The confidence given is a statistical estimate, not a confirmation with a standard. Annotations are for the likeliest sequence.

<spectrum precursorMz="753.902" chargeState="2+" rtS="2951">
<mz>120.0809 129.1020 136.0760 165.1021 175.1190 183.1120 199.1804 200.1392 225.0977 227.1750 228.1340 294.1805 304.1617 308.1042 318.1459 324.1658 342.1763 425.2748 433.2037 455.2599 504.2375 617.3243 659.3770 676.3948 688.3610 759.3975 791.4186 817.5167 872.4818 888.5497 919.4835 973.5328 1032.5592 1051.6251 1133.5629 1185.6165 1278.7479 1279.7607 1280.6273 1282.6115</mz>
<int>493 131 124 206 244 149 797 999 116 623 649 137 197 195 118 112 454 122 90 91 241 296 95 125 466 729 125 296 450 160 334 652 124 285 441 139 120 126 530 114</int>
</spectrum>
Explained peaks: y_1 = 175.1190 | y_2 = 304.1617 | y_3 = 433.2037 | y_4 = 504.2375 | y_5 = 617.3243 | y_6 = 688.3610 | y_7 = 759.3975 | y_8 = 872.4818 | y_9 = 973.5328 | y_10 = 1133.5629 | y_11 = 1280.6273 | b_2 = 227.1750 | a_2 = 199.1804 | internal FC(cam) = 308.1042 | immonium F = 120.0809
Peptide: LIFC(cam)TLAALAEER
Confidence: very strong, 99%
Chemical formula: C67H111N17O20S | Explained intensity: 54% | Bond coverage: 11 of 12 | From protein: tRNA (guanine(27)-N(2))-dimethyltransferase (TRMT1L, Q7Z2T5) | Residues: 262-274 | Organism: Homo sapiens | Observed mass: 1505.789 Da | Residues whose order the peaks leave open: none
Likely co-fragmented peptide: NINIYAPTLLVFK/2 at m/z 753.44, with b_2 = 228.1340 | y_2 = 294.1805 | b_3 = 342.1763 | b_4 = 455.2599 | y_7 = 817.5167 | y_8 = 888.5497 | y_11 = 1278.7479

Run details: The sample is from Homo sapiens. Sample details: run type: fraction series; strain: Hep3B; material: cells; health: hepatocellular carcinoma; method: Q Exactive, data-dependent LC-MS/MS; fraction: fraction 19. Tandem mass spectra were obtained by HCD.